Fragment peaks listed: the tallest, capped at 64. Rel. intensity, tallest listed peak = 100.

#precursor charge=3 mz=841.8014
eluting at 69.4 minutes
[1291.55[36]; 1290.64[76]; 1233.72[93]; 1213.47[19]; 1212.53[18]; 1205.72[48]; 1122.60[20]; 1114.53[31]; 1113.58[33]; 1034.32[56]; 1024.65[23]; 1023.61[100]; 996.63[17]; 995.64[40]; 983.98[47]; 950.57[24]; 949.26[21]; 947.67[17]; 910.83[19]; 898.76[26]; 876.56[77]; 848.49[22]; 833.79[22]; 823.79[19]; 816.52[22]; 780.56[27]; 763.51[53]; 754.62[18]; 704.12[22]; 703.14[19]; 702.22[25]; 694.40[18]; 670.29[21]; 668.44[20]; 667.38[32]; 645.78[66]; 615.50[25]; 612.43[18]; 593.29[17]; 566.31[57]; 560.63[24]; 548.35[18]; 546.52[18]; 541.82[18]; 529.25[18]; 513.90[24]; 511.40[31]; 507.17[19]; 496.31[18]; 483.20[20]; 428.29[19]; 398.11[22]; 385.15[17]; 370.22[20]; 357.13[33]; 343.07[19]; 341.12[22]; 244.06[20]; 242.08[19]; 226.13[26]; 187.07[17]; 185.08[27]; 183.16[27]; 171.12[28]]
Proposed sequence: ER[+10.0083]PISLGIFPLPAGDGLLTPDAQK[+8.0142]
Chance of being right: 98%
Mods: a heavy SILAC label on R2 and a heavy SILAC label on K24
Chemical formula: C102[13C]12H185N23[15N]6O34
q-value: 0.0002
From protein: C-Jun-amino-terminal kinase-interacting protein 4 (SPAG9, O60271)
Measured neutral mass: 2522.382 Da
Peak annotations: 548.35: y5-H2O, 566.31: y5, 593.29: b5, 645.78: y13++, 667.38: y6, 763.51: b7, 780.56: y7, 876.56: b8, 950.57: y9, 995.64: a9, 1023.61: b9, 1024.65: b9 iso1, 1122.60: y11, 1205.72: a11, 1233.72: b11, 1290.64: y13, 1291.55: y13 iso1

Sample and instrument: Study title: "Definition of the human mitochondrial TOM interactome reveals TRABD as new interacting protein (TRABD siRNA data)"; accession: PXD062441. This sample is of Homo sapiens origin. Recorded for this sample: strain: HEK293 Flp-In T-REx; material: whole cell lysate; medium: SILAC DMEM high glucose with 10% dialyzed FBS; time: 72 h after siRNA transfection; silac mix: TRABD siRNA versus non-targeting siRNA. Peptides were produced with trypsin as the protease. Instrument: Orbitrap Ascend; fragmentation: HCD. Fragment tolerance: 0.5 m/z.